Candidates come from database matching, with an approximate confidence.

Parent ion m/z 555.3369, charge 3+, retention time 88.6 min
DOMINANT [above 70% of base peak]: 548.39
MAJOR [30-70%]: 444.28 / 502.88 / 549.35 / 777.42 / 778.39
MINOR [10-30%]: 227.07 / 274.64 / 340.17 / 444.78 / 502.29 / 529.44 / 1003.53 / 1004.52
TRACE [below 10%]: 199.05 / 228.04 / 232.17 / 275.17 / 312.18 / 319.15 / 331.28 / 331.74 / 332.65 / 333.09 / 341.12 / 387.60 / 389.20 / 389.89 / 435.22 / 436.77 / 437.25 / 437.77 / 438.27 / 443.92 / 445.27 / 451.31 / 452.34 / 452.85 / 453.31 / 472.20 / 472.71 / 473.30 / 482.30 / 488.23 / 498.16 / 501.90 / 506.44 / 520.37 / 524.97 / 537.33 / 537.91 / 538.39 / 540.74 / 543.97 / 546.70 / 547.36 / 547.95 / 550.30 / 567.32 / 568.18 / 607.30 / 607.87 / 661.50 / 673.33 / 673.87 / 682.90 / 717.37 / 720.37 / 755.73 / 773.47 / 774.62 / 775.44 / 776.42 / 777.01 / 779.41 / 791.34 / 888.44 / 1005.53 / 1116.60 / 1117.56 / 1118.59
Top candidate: [TMTpro]-DFPLPELPK[TMTpro]
Confidence in the match: 99%
Not ruled out: n/a
Formula: C67[13C]14H128N12[15N]4O20; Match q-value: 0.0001; Protein match: Xanthine dehydrogenase, molybdenum binding subunit (KY5_3098c, A0A291Q9C1); Location: 424-432; Taxon: Streptomyces formicae; Residues whose order the peaks leave open: D1-F2, P3-L4
Fragment matches:
274.64  y2^2
331.28  y3^2
389.20  b4^2
437.77  b5^2
444.28  y5^2
451.31  y1
452.34  y1 M+1
502.29  b6^2
548.39  y2
567.32  b2
568.18  b2 M+1
777.42  b4
778.39  b4 M+1
1003.53  b6
1116.60  b7

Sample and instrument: Sample from Streptomyces formicae. Digestion protease: trypsin. Tandem mass spectra were obtained on Orbitrap Eclipse by means of CID fragmentation. Expect fragment mass errors of up to 0.5 m/z.